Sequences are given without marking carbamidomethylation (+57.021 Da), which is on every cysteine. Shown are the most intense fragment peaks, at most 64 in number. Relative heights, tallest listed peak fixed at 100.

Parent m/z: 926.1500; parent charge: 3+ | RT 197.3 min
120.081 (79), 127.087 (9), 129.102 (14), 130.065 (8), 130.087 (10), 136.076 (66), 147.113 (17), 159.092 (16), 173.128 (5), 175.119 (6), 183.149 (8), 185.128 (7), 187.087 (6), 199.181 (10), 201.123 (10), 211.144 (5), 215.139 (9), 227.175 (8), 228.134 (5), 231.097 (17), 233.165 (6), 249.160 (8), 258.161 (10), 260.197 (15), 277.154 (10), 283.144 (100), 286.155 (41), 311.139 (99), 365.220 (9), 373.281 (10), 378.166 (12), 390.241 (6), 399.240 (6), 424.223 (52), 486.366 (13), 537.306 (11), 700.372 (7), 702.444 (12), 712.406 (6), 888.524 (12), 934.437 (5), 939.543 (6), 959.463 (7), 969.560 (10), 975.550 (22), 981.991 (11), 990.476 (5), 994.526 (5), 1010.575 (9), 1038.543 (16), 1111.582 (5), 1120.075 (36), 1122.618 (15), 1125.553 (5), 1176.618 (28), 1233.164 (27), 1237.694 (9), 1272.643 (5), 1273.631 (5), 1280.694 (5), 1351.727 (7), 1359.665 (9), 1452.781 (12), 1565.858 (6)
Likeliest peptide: FYLLYIRPEGQDSAFSWTDLLLK picked at isotope +1 90%
Modified residues: none
Elemental formula: C133H195N29O36
Calculated monoisotopic mass: 2774.4320 Da
Share of listed intensity explained: 72%
Protein: Methionine--tRNA ligase, cytoplasmic (MARS1, P56192)
Observed mass: 2775.428 Da (M+1 peak)
Order taken from the database: F1-Y2, P8-D12, S13-A14, T18-D19
Fragment matches:
120.081 79 imm. F
127.087 9 ?
129.102 14 y1-H2O
130.065 8 ?
130.087 10 y1-NH3
136.076 66 imm. Y
147.113 17 y1
159.092 16 imm. W
173.128 5 ?
175.119 6 ?
183.149 8 ?
185.128 7 ?
187.087 6 ?
199.181 10 LL-CO internal
201.123 10 ?
211.144 5 ?
215.139 9 ?
227.175 8 LL internal
228.134 5 ?
231.097 17 ?
233.165 6 ?
249.160 8 YL-CO internal
258.161 10 ?
260.197 15 y2
277.154 10 YL internal
283.144 100 a2
286.155 41 ?
311.139 99 b2
365.220 9 ?
373.281 10 y3
378.166 12 ?
390.241 6 YLL internal
399.240 6 ?
424.223 52 b3
486.366 13 y4
537.306 11 b4
700.372 7 b5
702.444 12 y6
712.406 6 ?
888.524 12 y7
934.437 5 ?
939.543 6 ?
959.463 7 ?
969.560 10 b7
975.550 22 y8
981.991 11 y17(2+)
990.476 5 ?
994.526 5 ?
1010.575 9 ?
1038.543 16 y18(2+)
1111.582 5 ?
1120.075 36 y19(2+)
1122.618 15 y9
1125.553 5 ?
1176.618 28 y20(2+)
1233.164 27 y21(2+)
1237.694 9 ?
1272.643 5 ?
1273.631 5 ?
1280.694 5 y11
1351.727 7 ?
1359.665 9 ?
1452.781 12 ?
1565.858 6 ?

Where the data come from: Source organism: Homo sapiens. Recorded for this sample: material: cells. The proteins underwent trypsin digestion. Fragmentation by HCD.